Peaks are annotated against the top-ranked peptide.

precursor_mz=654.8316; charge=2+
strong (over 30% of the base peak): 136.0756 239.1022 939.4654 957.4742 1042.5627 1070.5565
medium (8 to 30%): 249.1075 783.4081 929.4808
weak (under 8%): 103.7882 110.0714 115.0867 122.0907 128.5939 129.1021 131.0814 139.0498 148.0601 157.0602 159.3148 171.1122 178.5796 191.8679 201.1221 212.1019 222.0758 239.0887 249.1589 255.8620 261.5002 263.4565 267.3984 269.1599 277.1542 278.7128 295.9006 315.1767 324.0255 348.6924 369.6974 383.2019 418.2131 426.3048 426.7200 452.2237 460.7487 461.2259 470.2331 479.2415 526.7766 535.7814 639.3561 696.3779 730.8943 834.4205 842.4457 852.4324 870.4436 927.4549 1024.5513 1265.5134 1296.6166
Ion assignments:
ion	m/z
y2 +YG	239.1022
b3 +SAR	315.1767
b7	639.3561
b8 +G	696.3779
b8 2+	348.6924
b9 +S	783.4081
b10 +S	870.4436
b11 +S	957.4742
b11 2+	479.2415
b12 +L	1070.5565
b12 2+	535.7814
b5-NH3	452.2237
b9-H2O 2+	383.2019
b10-H2O	852.4324
b10-H2O 2+	426.7200
b11-H2O	939.4654
b11-H2O 2+	470.2331
b12-H2O 2+	526.7766
a2	131.0814
a10	842.4457
a11	929.4808
a12	1042.5627
int. GL	171.1122
int. SL	201.1221
int. PGG	212.1019
int. LY-CO	249.1589
int. LY	277.1542
imm. Y	136.0756
ID: SARPGGLGSSSLYG - very strong, 99%
PTMs: none
Precursor mass error: +1.3 ppm
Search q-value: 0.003
Source protein: Keratin, type II cytoskeletal 7 (KRT7, P08729)
Location: 28-41
Species: Homo sapiens
Measured neutral mass: 1307.649 Da

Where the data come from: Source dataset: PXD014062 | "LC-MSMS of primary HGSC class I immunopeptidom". Sampled organism(s): Homo sapiens. Sample conditions: material: ovarian tumor tissue; clinical group: high-grade serous ovarian carcinoma; extract: MHC class I immunoprecipitated peptides (W6/32). The spectra come from peptides that were not subjected to protease digestion. The experiment used Q Exactive HF as its mass spectrometer.